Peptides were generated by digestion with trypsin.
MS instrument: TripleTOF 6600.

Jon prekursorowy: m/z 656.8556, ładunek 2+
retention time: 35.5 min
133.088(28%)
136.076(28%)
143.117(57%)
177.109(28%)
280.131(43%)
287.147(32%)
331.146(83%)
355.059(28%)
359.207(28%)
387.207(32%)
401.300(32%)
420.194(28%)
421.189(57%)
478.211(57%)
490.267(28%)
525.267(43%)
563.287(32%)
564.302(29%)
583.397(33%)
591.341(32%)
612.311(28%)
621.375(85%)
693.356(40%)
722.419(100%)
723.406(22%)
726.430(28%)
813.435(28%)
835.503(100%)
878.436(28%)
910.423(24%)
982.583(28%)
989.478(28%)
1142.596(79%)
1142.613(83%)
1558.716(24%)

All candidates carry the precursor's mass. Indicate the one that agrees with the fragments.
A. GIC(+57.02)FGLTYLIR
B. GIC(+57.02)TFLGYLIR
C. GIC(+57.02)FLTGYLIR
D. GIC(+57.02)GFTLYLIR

C
Matched b and y ion counts: 5 for A, 4 for B, 7 for C and 3 for D.

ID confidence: 99%
Labelled peaks:
621.375  y5
722.419  y6
835.503  y7
982.583  y8
1142.596  y9
331.146  b3
478.211  b4
563.287  y9-NH3²⁺
143.117  a2
421.189  IC(+57.02)F internal
136.076  imm. Y